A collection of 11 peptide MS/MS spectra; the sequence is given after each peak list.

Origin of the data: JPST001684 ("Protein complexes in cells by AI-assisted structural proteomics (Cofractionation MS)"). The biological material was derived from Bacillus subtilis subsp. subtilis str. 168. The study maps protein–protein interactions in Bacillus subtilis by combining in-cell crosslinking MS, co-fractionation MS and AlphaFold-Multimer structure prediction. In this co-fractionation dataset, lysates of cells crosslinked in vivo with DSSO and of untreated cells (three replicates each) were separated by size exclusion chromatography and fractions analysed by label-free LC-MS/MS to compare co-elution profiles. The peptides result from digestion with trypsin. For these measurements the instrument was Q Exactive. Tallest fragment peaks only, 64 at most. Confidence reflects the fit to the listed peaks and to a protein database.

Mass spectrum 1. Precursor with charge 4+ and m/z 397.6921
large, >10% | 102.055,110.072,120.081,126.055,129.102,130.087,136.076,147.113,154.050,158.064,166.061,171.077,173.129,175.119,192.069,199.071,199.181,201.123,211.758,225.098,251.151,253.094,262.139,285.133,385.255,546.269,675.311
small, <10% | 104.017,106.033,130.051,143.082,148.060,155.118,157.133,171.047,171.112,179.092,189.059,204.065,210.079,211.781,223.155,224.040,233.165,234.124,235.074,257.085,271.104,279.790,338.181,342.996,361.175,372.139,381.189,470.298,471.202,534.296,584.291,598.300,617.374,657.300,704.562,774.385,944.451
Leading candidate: ESIIHSM[Oxidation]VEFHDK
Estimated confidence: 0.90
Taxon: Bacillus subtilis; Order not fixed by the main ion series: E1-M7, F10-H11
What each peak is: 102.055 a1 | 110.072 Imm-H | 120.081 Imm-F | 129.102 y1-H2O | 130.087 y1-NH3 | 147.113 y1 | 199.071 b2-H2O | 262.139 y2 | 338.181 IHS internal | 381.189 y3-H2O | 471.202 HSM[Oxidation]V internal | 546.269 y4 | 657.300 y5-H2O | 675.311 y5 | 774.385 y6 | 944.451 y8-CH4SO

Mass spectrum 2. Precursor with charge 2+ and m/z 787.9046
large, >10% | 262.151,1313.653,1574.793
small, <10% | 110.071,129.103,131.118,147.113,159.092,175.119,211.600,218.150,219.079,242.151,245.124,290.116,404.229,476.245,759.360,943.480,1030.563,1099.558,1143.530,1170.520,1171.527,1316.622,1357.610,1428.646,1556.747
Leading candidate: LQC[+71.0371]EGLRVEVDSR
Estimated confidence: 0.90
Taxon: Bacillus subtilis
What each peak is: 175.119 y1 | 242.151 b2 | 245.124 y2-NH3 | 262.151 y2 | 476.245 y4 | 1030.563 y9 | 1099.558 b9 | 1313.653 b11 | 1316.622 y11-NH3 | 1574.793 prec

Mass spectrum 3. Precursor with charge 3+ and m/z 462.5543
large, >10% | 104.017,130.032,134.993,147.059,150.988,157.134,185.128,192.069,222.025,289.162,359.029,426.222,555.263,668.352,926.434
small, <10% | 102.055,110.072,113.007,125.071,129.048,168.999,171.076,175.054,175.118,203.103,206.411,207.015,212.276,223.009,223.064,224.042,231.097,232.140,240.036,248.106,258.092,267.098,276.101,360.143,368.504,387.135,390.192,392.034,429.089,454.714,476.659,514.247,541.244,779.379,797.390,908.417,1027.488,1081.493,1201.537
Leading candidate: AIC[+71.0371]TEELEHGGR
Estimated confidence: 0.90
Taxon: Bacillus subtilis
What each peak is: 102.055 Imm-E | 110.072 Imm-H | 157.134 a2 | 175.118 y1 | 185.128 b2 | 203.103 TE-CO internal | 231.097 TE internal | 232.140 y2 | 248.106 C[+71.0371]T-CO internal | 258.092 C[+71.0371]T-H2O internal | 276.101 C[+71.0371]T internal | 289.162 y3 | 360.143 TEE internal | 390.192 y7-H2O^2 | 426.222 y4 | 454.714 y8-H2O^2 | 514.247 y9^2 | 555.263 y5 | 668.352 y6 | 779.379 y7-H2O | 797.390 y7 | 908.417 y8-H2O | 926.434 y8 | 1027.488 y9 | 1201.537 y10

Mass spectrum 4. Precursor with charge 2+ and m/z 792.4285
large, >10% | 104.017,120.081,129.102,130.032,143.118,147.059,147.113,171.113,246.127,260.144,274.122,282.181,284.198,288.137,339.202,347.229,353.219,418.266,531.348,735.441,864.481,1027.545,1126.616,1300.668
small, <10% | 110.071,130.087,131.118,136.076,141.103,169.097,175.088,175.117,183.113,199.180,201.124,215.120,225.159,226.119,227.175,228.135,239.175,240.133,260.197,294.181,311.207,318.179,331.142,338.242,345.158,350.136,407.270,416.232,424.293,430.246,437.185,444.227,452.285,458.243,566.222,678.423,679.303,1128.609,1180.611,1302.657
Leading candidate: GLLC[+71.0371]VYEGFLASLK
Estimated confidence: 0.90
Taxon: Bacillus subtilis
What each peak is: 120.081 Imm-F | 129.102 y1-H2O | 130.087 y1-NH3 | 136.076 Imm-Y | 143.118 a2 | 147.113 y1 | 171.113 b2 | 183.113 SL-H2O internal | 199.180 LL-CO internal | 201.124 SL internal | 227.175 LL internal | 246.127 C[+71.0371]V-CO internal | 260.144 LC[+71.0371]-CO internal | 260.197 y2 | 274.122 C[+71.0371]V internal | 284.198 b3 | 288.137 LC[+71.0371] internal | 318.179 GFL internal | 347.229 y3 | 350.136 YEG internal | 418.266 y4 | 430.246 a4 | 437.185 C[+71.0371]VY internal | 458.243 b4 | 531.348 y5 | 678.423 y6 | 735.441 y7 | 864.481 y8 | 1027.545 y9 | 1126.616 y10 | 1300.668 y11

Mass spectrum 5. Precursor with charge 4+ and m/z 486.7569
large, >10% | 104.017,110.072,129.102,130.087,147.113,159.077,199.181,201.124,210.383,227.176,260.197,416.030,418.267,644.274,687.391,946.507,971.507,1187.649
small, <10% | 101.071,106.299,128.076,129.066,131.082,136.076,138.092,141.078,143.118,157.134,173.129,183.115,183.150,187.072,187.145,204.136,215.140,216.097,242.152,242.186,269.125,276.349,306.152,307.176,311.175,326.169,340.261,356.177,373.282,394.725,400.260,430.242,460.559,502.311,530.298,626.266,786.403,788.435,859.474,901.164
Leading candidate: AYHGNTLGALSATGQAQRK
Estimated confidence: 0.99
Taxon: Bacillus subtilis; Order not fixed by the main ion series: A1-T6, G8-A9, G14-Q15, A16-R18
What each peak is: 101.071 Imm-Q | 110.072 Imm-H | 129.102 y1-H2O | 130.087 y1-NH3 | 136.076 Imm-Y | 147.113 y1 | 242.152 LGA internal | 307.176 y5-NH3^2 | 394.725 y7^2 | 430.242 y8^2 | 502.311 y4 | 530.298 y10^2 | 626.266 b6-H2O | 644.274 b6 | 687.391 y6 | 788.435 y7 | 859.474 y8 | 946.507 y9 | 1187.649 y12

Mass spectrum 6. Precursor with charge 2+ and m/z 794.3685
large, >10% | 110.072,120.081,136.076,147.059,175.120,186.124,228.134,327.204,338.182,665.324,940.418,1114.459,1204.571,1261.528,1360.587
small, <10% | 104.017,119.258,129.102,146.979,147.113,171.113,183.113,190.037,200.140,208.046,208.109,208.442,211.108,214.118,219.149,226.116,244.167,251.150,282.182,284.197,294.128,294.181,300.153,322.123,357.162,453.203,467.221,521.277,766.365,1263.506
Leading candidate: INVFC[+71.0371]C[+71.0371]TPTEYR
Estimated confidence: 0.90
Taxon: Bacillus subtilis
What each peak is: 120.081 Imm-F | 136.076 Imm-Y | 175.120 y1 | 186.124 NV-CO internal | 200.140 a2 | 211.108 b2-NH3 | 214.118 NV internal | 228.134 b2 | 294.128 FC[+71.0371]-CO internal | 300.153 TPT internal | 322.123 FC[+71.0371] internal | 327.204 b3 | 338.182 y2 | 467.221 y3 | 665.324 y5 | 766.365 y6 | 940.418 y7 | 1114.459 y8 | 1261.528 y9 | 1360.587 y10

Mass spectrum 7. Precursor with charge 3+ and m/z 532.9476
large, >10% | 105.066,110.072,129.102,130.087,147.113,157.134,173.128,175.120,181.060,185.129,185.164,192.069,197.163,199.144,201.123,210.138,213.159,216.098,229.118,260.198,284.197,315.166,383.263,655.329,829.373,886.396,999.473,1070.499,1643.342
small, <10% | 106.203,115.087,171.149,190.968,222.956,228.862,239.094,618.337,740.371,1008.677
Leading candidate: SQVVIAIGC[+71.0371]TGGQHR
Estimated confidence: 0.90
Taxon: Bacillus subtilis
What each peak is: 110.072 Imm-H | 175.120 y1 | 216.098 b2 | 284.197 VIA internal | 315.166 b3 | 383.263 VVIA internal | 655.329 y6 | 829.373 y7 | 886.396 y8 | 999.473 y9

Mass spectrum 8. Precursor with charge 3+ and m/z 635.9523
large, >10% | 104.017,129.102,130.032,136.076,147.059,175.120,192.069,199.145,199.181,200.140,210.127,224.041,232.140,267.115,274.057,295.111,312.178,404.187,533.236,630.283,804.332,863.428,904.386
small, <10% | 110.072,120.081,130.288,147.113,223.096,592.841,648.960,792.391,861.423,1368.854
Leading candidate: GVSGSC[+71.0371]NIDVVC[+71.0371]PEGDGR
Estimated confidence: 0.90
Taxon: Achromobacter lyticus
What each peak is: 129.102 a2 | 175.120 y1 | 199.145 VV internal | 232.140 y2 | 267.115 y5^2 | 404.187 y4 | 533.236 y5 | 630.283 y6 | 804.332 y7 | 904.386 b9

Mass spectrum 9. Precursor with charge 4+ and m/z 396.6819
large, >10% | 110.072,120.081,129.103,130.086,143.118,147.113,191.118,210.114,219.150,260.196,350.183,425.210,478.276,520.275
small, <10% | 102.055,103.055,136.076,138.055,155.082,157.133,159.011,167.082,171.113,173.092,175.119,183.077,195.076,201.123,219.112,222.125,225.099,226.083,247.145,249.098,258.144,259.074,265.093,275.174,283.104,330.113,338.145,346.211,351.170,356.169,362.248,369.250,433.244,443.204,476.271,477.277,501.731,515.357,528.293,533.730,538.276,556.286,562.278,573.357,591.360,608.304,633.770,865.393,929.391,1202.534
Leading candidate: AFVAEHGM[Oxidation]YHSYR
Estimated confidence: 0.99
Taxon: Bacillus subtilis; Order not fixed by the main ion series: A1-F2, A4-E5, G7-Y9, S11-Y12
What each peak is: 102.055 Imm-E | 110.072 Imm-H | 120.081 Imm-F | 136.076 Imm-Y | 175.119 y1 | 191.118 a2 | 219.112 b2 | 338.145 AEH internal | 425.210 y3 | 501.731 y8-CH4SO^2 | 533.730 y8^2 | 562.278 y4 | 633.770 y10^2 | 865.393 y7-CH4SO | 929.391 y7 | 1202.534 y10-CH4SO

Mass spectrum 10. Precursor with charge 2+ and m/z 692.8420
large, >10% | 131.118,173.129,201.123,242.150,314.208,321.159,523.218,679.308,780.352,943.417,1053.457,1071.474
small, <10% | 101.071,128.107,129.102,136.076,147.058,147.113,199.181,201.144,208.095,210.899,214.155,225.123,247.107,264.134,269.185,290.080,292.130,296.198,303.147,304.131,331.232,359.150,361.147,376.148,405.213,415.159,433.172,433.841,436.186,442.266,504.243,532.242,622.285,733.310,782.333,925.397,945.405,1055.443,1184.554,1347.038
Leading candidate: SIIQYTGVSDC[+71.0371]K
Estimated confidence: 0.90
Taxon: Bacillus subtilis
What each peak is: 101.071 Imm-Q | 129.102 y1-H2O | 136.076 Imm-Y | 147.113 y1 | 173.129 a2 | 201.123 b2 | 214.155 IQ-CO internal | 242.150 IQ internal | 264.134 QY-CO internal | 290.080 DC[+71.0371] internal | 292.130 QY internal | 296.198 b3-H2O | 303.147 y2-H2O | 304.131 y2-NH3 | 314.208 b3 | 321.159 y2 | 405.213 IQY internal | 436.186 y3 | 442.266 b4 | 523.218 y4 | 622.285 y5 | 679.308 y6 | 780.352 y7 | 943.417 y8 | 1053.457 y9-H2O | 1071.474 y9 | 1184.554 y10

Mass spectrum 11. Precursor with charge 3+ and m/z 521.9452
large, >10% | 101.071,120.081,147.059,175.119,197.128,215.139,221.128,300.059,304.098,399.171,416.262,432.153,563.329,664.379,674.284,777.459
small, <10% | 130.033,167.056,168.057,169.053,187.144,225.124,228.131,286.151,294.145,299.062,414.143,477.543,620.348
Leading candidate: EIC[+71.0371]EQIITFIQR
Estimated confidence: 0.90
Taxon: Bacillus subtilis
What each peak is: 101.071 Imm-Q | 120.081 Imm-F | 175.119 y1 | 215.139 a2 | 225.124 b2-H2O | 286.151 y2-NH3 | 304.098 C[+71.0371]E internal | 399.171 b3-H2O | 414.143 C[+71.0371]EQ-H2O internal | 416.262 y3 | 432.153 C[+71.0371]EQ internal | 563.329 y4 | 664.379 y5 | 674.284 b5 | 777.459 y6